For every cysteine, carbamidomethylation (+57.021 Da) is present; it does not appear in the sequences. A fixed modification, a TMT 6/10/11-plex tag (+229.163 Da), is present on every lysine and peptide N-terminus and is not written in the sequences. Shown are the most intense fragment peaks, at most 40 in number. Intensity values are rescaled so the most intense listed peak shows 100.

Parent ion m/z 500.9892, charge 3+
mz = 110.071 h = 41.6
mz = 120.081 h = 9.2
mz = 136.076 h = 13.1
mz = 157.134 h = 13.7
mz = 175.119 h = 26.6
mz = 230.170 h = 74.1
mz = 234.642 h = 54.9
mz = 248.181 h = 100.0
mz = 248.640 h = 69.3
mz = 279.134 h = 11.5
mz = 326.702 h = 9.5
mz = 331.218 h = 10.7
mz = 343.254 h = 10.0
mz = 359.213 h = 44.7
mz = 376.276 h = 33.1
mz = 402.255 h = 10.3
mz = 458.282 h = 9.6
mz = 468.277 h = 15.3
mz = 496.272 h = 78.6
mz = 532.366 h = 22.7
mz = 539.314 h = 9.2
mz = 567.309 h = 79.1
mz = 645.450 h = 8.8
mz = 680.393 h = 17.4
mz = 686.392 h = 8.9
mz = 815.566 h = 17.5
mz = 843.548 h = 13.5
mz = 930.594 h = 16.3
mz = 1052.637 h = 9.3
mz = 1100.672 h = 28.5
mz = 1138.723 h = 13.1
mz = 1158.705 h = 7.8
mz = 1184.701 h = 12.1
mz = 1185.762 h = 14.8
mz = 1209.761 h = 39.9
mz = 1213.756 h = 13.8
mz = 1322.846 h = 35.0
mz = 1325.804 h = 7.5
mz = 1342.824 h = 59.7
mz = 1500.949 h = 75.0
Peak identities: 175.119 = y1, 230.170 = whole tag, 343.254 = b1, 686.392 = b4, 815.566 = y5, 930.594 = y6, 1100.672 = b6, 1158.705 = y8, 1185.762 = a7, 1213.756 = b7, 1500.949 = precursor
Candidates, best first:
#1 IIDDKGILR [85%]
#2 anything else [15%]
Monoisotopic mass: 1499.9441 Da
Explained intensity: 26%
Observed mass: 1499.946 Da

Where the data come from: Species of origin: Homo sapiens. Biopsies lysed in 8 M urea, homogenized, reduced/alkylated, trypsin digested, TMT-11plex labelled and pooled; offline reverse-phase fractionation (discovery cohort); TiO2 phosphopeptide enrichment; Easy nLC 1200 nanoflow LC on Q Exactive HF-X, HCD; MaxQuant search. The protease used was trypsin. Spectrometer: Q Exactive HF-X. Fragments with a clear isotope pattern were recalculated as singly charged ions.